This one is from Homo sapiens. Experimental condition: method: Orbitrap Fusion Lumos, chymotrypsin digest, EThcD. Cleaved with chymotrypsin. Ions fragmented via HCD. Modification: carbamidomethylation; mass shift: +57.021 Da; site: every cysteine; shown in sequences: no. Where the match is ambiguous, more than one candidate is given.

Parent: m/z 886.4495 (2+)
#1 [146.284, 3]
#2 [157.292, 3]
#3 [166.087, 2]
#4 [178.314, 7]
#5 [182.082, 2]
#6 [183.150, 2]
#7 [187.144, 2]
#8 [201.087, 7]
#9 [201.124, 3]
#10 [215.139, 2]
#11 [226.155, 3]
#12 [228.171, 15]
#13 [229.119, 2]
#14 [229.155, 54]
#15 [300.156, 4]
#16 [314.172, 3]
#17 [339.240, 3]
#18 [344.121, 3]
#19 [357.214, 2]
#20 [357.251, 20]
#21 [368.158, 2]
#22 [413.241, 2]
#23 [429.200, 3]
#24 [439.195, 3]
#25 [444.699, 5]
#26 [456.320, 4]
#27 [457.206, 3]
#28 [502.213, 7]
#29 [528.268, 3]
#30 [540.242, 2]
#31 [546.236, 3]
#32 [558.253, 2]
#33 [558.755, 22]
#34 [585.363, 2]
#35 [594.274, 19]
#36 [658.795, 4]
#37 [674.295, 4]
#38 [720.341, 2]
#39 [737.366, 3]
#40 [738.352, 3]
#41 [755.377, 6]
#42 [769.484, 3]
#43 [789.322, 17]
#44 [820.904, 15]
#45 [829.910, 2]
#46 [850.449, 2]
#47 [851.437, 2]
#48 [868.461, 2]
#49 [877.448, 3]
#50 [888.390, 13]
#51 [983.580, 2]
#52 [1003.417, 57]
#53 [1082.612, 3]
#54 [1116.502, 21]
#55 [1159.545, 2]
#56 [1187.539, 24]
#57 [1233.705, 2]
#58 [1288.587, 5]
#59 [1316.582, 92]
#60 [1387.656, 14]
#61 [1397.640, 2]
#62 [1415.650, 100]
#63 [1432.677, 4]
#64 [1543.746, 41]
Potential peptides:
* [Acetyl]-SREMQDVDLAEVKPL [0.99]
Mods: acetylation on the N-terminus; Chemical formula: C75H126N20O27S; Precursor mass error: +1.3 ppm; Matched intensity: 89%; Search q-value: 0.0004; Source protein: Protein NDRG1 (NDRG1, Q92597); Residues: 2-16; Taxon: Homo sapiens
Labelled peaks: 201.087 = internal-AE, 201.124 = internal-DL-28, 226.155 = internal-KP, 228.171 = internal-VK, 229.119 = internal-DL, 229.155 = y2, 300.156 = internal-DLA, 314.172 = internal-LAE, 339.240 = y3-18, 357.214 = internal-EVK, 357.251 = y3, 413.241 = internal-LAEV, 429.200 = internal-DLAE, 444.699 = b7(2+), 456.320 = y4, 502.213 = b8(2+), 546.236 = b4, 558.755 = b9(2+), 585.363 = y5, 594.274 = b10(2+), 658.795 = b11(2+), 674.295 = b5, 769.484 = y7, 789.322 = b6, 820.904 = b14(2+), 877.448 = prec-18(2+), 888.390 = b7, 983.580 = y9, 1003.417 = b8, 1116.502 = b9, 1159.545 = a10, 1187.539 = b10, 1288.587 = a11, 1316.582 = b11, 1387.656 = a12, 1397.640 = b12-18, 1415.650 = b12, 1543.746 = b13